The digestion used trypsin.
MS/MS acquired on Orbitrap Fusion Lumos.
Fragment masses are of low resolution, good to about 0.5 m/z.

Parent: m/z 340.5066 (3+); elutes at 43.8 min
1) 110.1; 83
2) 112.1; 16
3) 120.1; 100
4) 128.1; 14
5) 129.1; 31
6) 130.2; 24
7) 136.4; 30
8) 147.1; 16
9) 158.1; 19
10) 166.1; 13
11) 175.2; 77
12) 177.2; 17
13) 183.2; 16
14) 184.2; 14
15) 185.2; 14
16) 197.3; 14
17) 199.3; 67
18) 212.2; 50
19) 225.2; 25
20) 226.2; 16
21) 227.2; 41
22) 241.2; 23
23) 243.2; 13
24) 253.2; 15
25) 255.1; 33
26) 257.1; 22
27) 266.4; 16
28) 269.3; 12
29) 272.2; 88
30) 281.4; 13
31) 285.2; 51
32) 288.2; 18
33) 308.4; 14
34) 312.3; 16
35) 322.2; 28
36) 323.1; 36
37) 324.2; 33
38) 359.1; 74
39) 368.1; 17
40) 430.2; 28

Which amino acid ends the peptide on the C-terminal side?
R = arginine.

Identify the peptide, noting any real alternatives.
GFHFTASPR, probability 0.98

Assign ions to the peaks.
175.2 y(1) | 272.2 y(2) | 359.1 y(3) | 430.2 y(4) | 266.4 y(5)++ | 177.2 a(2) | 110.1 H immonium | 120.1 F immonium

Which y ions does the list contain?
y1, y2, y3, y4 and y5.

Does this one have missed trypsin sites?
None present.

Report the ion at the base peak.
The peak at m/z 120.1 is assigned to F immonium, which represents the immonium ion of phenylalanine.

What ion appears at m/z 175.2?
The m/z 175.2 peak is y(1), meaning the last residue (R), charge 1+.